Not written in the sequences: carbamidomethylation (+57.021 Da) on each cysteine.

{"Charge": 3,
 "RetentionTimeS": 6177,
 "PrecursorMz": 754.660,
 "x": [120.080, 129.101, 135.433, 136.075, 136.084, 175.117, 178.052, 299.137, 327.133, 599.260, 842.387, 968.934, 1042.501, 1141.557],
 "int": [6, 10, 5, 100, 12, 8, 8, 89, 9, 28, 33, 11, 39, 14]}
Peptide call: YYTSASGDEM[+15.9949]VSLKDYCTR - highly likely, 90%
PTMs: oxidation on M10
Monoisotopic mass: 2260.9616 Da
Share of listed intensity explained: 86%
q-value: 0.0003
Observed mass: 2260.958 Da
Stretches of unproven order: T3-M10, S12-L13, K14-D15, Y16-T18
Ions assigned: Imm-Y at 136.075, y1+ at 175.117, a2+ at 299.137, b2+ at 327.133, y4+ at 599.260, y6+ at 842.387, y8+ at 1042.501, y9+ at 1141.557

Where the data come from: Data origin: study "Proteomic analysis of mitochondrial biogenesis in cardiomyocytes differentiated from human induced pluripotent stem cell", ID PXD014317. The study covers Homo sapiens and Mus musculus. The digesting enzyme was trypsin. Data acquired on Q Exactive.